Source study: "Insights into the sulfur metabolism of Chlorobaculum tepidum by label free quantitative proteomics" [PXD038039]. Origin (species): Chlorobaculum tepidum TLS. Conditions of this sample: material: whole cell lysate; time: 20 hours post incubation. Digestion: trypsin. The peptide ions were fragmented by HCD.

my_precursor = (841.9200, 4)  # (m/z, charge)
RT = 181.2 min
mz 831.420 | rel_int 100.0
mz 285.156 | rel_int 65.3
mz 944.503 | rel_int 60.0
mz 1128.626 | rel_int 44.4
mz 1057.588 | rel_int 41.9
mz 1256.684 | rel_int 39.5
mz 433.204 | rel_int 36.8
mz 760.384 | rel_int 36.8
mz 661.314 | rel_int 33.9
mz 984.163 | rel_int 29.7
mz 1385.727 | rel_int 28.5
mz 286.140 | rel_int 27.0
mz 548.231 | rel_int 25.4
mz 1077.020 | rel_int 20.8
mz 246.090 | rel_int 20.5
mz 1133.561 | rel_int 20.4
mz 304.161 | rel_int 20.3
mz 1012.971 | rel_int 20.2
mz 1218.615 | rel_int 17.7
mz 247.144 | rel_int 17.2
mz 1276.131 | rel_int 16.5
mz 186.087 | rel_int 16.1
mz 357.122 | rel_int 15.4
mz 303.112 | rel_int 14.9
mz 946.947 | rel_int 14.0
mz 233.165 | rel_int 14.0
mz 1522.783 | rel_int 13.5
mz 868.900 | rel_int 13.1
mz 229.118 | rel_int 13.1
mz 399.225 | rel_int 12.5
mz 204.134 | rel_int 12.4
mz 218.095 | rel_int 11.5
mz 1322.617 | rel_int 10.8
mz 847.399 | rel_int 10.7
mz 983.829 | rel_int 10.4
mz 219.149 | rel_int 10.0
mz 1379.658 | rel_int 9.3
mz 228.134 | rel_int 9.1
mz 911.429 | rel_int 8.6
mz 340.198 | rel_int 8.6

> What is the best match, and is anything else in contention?
* VANMGVEIDGLIKDEEEHEQALIAVLDEER [almost certain]

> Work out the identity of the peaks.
[(304.16, "y2+"), (433.20, "y3+"), (548.23, "y4+"), (661.31, "y5+"), (760.38, "y6+"), (831.42, "y7+"), (944.50, "y8+"), (1057.59, "y9+"), (1128.63, "y10+"), (1256.68, "y11+"), (1385.73, "y12+"), (1522.78, "y13+"), (1012.97, "y17++"), (1077.02, "y18++"), (1133.56, "y19++"), (1218.62, "y21++"), (1276.13, "y22++"), (983.83, "y26+++"), (285.16, "b3+"), (946.95, "y16-NH3++"), (911.43, "b9-H2O+"), (186.09, "internal-AN"), (218.10, "internal-NM-CO"), (229.12, "internal-VE"), (246.09, "internal-NM"), (286.14, "internal-GVE"), (303.11, "internal-NMG"), (399.23, "internal-GVEI"), (984.16, "y26+++ 13C")]

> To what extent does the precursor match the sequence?
Error +0.1 ppm vs. calculated m/z 841.9199.

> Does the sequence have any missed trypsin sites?
Yes; the enzyme missed 1, after K13.

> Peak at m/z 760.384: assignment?
The ion y6+ accounts for m/z 760.384: the last 6 residues (VLDEER), charge 1+.

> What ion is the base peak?
What appears at m/z 831.420 is y7+, namely the last 7 residues (AVLDEER), charge 1+.